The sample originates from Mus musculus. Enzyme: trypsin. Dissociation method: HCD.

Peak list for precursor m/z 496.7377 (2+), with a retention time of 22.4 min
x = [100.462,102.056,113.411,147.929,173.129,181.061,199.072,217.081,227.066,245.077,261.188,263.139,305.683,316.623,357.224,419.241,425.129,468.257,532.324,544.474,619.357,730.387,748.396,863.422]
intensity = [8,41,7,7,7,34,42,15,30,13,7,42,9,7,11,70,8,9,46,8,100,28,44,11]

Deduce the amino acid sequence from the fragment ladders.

The neutral mass calculated from the precursor m/z 496.7377 and charge 2+ is 991.461 Da.

y-ion series, C-terminus onward, starting at 19.018 (water plus a proton):
y2 263.139: +244.121 = a gap that could be F + P, or L/I + M
y3 419.241: +156.102 = R
y4 532.324: +113.083 = L/I
y5 619.357: +87.033 = S
y6 748.396: +129.039 = E
y7 863.422: +115.026 = D
Mass difference, last y ion to MH+: 129.05 = E

So far the sequence reads EDESLR(244.121 Da), with masses in place of the unread parts. Any L could be I.

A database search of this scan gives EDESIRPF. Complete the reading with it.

244.121: PF, 244.121 by calculation
The whole peptide comes to 991.461 Da, against 991.461 measured.

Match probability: 0.99
Assigned peaks:
- a1, 102.056
- a2, 217.081
- b2-H2O, 227.066
- b2, 245.077
- y2, 263.139
- int SIR, 357.224
- y3, 419.241
- y4, 532.324
- y5, 619.357
- y6-H2O, 730.387
- y6, 748.396
- y7, 863.422